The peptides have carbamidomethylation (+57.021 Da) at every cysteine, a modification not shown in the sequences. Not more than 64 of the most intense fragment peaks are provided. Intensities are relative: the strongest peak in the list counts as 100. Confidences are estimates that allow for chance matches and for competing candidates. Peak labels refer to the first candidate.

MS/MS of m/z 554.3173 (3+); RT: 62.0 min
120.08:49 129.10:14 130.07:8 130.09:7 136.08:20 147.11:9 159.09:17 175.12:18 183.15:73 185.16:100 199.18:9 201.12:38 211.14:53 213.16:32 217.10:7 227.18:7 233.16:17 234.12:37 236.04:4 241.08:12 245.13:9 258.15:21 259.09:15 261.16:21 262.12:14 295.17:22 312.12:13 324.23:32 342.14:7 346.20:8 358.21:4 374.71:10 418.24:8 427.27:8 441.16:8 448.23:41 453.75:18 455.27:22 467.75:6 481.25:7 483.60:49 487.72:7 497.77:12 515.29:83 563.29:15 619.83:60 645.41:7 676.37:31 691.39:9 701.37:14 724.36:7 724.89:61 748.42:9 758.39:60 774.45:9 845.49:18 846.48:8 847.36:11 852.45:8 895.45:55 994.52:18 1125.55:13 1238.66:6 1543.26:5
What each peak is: y1 at 175.12, y4 at 418.24, y5 at 515.29, y5²⁺ at 258.15, y6 at 701.37, y7 at 758.39, y8 at 895.45, y8²⁺ at 448.23, y9 at 994.52, y9²⁺ at 497.77, y10²⁺ at 563.29, y11 at 1238.66, y11²⁺ at 619.83, y12²⁺ at 676.37, y13²⁺ at 724.89, y13³⁺ at 483.60, b2 at 213.16, a2 at 185.16, int LP-CO at 183.15, int LL-CO at 199.18, int LP at 211.14, int LL at 227.18, int LM at 245.13, int LPL at 324.23, int PLLM at 455.27, int PLLMVH at 691.39, immonium W at 159.09
First choice: VLPLLMVHGWPGSVR
Match probability: 0.99
Calculated monoisotopic mass: 1659.9283 Da; Intensity explained: 65%; Backbone bonds with an ion: 11 of 14; Source protein: Epoxide hydrolase (PSYICH_LOCUS5560, A0A9P0GB51); Location: 145-159; Neutral mass: 1659.930 Da; Order not shown by the fragments: V1-L2, G12-V14

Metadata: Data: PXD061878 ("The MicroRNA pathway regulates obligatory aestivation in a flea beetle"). Organism(s): Psylliodes chrysocephalus. The study asks whether the microRNA pathway regulates obligatory summer dormancy (aestivation) in the cabbage stem flea beetle. Female adults fed dsRNA against Dicer-1 and Drosha, or control dsRNA against GFP, were sampled before aestivation (5 days) and during aestivation (15 days), with controls also at 30 days. Whole-body proteomes were compared by label-free quantification. The proteins underwent trypsin digestion. The spectra come from Q Exactive, and fragmentation was by HCD.